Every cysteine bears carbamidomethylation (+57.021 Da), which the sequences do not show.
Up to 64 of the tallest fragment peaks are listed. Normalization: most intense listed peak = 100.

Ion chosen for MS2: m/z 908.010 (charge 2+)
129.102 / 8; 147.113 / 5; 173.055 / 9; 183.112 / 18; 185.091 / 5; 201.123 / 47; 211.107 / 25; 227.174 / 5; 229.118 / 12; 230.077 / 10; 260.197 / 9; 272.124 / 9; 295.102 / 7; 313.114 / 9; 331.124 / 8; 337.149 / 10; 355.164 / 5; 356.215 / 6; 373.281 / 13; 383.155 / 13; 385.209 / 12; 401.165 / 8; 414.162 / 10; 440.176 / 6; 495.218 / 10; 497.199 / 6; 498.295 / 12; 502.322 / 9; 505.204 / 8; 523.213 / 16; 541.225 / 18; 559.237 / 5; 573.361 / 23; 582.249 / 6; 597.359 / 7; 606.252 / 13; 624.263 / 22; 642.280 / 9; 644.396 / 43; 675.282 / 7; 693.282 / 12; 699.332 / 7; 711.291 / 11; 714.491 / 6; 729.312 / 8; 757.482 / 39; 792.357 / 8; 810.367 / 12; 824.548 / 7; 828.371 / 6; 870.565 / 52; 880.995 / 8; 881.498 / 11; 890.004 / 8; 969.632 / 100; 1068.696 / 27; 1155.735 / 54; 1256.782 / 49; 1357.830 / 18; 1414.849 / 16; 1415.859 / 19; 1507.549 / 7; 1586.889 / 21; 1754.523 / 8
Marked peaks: [(147.11, "y1"), (260.20, "y2"), (373.28, "y3"), (502.32, "y4"), (573.36, "y5"), (644.40, "y6"), (757.48, "y7"), (870.57, "y8"), (969.63, "y9"), (1068.70, "y10"), (1155.74, "y11"), (1256.78, "y12"), (1357.83, "y13"), (1414.85, "y14"), (1586.89, "y16"), (229.12, "b2"), (401.17, "b4"), (559.24, "b6"), (129.10, "y1-H2O"), (211.11, "b2-H2O"), (383.16, "b4-H2O"), (440.18, "b5-H2O"), (541.23, "b6-H2O"), (828.37, "b9-H2O"), (201.12, "a2"), (173.06, "int GD"), (227.17, "int II"), (230.08, "int GDG"), (272.12, "int VGD"), (331.12, "int GDGT"), (356.22, "int ELL"), (385.21, "int IAAE"), (1415.86, "y14 isotope")]
Sequence: EVGDGTTSVVIIAAELLK
Posterior probability: 0.99
PTMs: none; Formula: C80H139N19O28; Share of listed intensity explained: 70%; Backbone bonds with an ion: 15 of 17; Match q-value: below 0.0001; From protein: T-complex protein 1 subunit alpha (Tcp1, P11983); Residues: 85-102; Protein's organism: Mus musculus; Neutral mass: 1814.005 Da; Order not fixed by the main ion series: E1-V2, G3-D4

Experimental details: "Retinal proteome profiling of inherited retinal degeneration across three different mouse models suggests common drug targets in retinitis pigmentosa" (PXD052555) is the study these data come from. Species sampled: Mus musculus. The sample was digested using trypsin. The mass spectrometer used was Q Exactive, with HCD as the fragmentation method.